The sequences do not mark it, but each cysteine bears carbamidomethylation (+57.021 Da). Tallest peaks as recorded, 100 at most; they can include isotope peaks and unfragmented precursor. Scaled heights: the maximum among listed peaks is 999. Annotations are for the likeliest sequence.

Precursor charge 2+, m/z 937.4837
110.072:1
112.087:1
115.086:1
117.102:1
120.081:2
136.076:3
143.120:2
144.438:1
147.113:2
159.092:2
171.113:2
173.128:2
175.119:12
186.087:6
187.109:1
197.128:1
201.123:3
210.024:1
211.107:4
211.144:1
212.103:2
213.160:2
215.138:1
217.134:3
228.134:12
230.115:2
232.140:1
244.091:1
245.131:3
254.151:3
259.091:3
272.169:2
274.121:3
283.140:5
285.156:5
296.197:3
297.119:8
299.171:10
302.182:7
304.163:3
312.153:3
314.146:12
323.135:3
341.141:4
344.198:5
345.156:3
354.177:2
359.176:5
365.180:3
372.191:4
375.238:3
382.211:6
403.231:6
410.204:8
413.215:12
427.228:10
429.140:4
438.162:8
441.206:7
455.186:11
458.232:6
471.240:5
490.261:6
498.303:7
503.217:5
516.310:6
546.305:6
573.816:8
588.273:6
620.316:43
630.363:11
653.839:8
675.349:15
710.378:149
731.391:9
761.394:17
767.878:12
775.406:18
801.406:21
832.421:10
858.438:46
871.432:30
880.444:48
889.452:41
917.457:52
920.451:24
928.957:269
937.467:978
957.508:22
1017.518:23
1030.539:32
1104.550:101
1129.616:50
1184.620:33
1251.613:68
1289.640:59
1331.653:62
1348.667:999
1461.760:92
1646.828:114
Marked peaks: 175.119 = y(1) +R; 304.163 = y(2) +E; 403.231 = y(3) +V; 516.310 = y(4) +L; 630.363 = y(5) +N; 761.394 = y(6) +M; 889.452 = y(7) +Q; 1017.518 = y(8) +Q; 1104.550 = y(9) +S; 1251.613 = y(10) +F; 1348.667 = y(11) +P; 1461.760 = y(12) +L; 731.391 = y(12)++; 1646.828 = y(14) +GQ; 228.134 = b(2) +VQ; 285.156 = b(3) +G; 413.215 = b(4) +Q; 498.303 = y(4)-H2O; 871.432 = y(7)-H2O; 1331.653 = y(11)-NH3; 211.107 = b(2)-NH3; 928.957 = parent-NH3++; 186.087 = int. QG; 211.144 = int. LP; 213.160 = int. LV; 217.134 = int. PF-CO; 245.131 = int. PF; 299.171 = int. GQL; 314.146 = int. QGQ; 359.176 = int. MNL; 427.228 = int. QGQL; 112.087 = R-NH3 immonium; 120.081 = F immonium
Top hit: VQGQLPFSQQMNLVER, probability 99%
Modifications: none | Monoisotopic mass: 1872.9516 Da | Mass error: +0.7 ppm | Share of listed intensity explained: 52% | Residues whose order the peaks leave open: V1-Q2

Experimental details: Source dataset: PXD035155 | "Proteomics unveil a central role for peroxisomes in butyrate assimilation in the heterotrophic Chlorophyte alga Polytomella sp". organism=Polytomella sp. SAG 198.80. Experimental condition: strain: SAG 198.80; material: cells; medium: HBP medium with butyrate (1 gC/L); time: exponential growth phase. Protease: trypsin. The instrument in this experiment was Q Exactive HF.